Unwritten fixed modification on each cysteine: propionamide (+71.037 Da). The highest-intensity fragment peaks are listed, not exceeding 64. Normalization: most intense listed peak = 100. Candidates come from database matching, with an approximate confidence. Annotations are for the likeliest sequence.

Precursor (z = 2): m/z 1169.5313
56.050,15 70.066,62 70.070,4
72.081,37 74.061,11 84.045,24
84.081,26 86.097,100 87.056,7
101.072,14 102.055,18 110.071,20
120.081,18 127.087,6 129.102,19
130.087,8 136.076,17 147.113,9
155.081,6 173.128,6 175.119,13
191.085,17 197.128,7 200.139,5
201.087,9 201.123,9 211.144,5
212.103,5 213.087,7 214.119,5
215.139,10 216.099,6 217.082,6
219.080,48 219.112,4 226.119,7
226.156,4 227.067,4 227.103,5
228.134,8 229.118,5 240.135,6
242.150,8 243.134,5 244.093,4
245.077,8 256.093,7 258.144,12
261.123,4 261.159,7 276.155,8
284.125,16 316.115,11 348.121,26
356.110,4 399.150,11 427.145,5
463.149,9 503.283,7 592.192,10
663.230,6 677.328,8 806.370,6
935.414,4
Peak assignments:
mz,ion
74.06,imm T
84.05,imm E-18
84.08,imm K-17
86.10,imm L/I
87.06,imm N
102.06,imm E
129.10,y1-18
130.09,y1-17
147.11,y1
155.08,b2-64
191.09,a2
219.08,b2
228.13,internal-GGL
258.14,y2-18
276.16,y2
284.13,b3-64
316.12,internal-AED
348.12,b3
399.15,b4-64
463.15,b4
503.28,y5
592.19,b5
663.23,b6
677.33,y6
806.37,y7
935.41,y8
Peptide call: M[+15.9949]AEDEAETIGNLIEECGGLEK
Estimated probability: 0.99
Lower-ranked matches: n/a
Calculated mass: 2337.0352 Da
Error: +5.5 ppm
Intensity explained: 54%
Bonds covered: 11 of 20
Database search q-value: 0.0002

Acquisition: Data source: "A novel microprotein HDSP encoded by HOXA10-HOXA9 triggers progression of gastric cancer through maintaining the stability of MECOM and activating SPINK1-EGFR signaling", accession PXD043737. This sample is of Homo sapiens origin. For digestion, trypsin was used. Data were collected with HCD fragmentation on Q Exactive HF.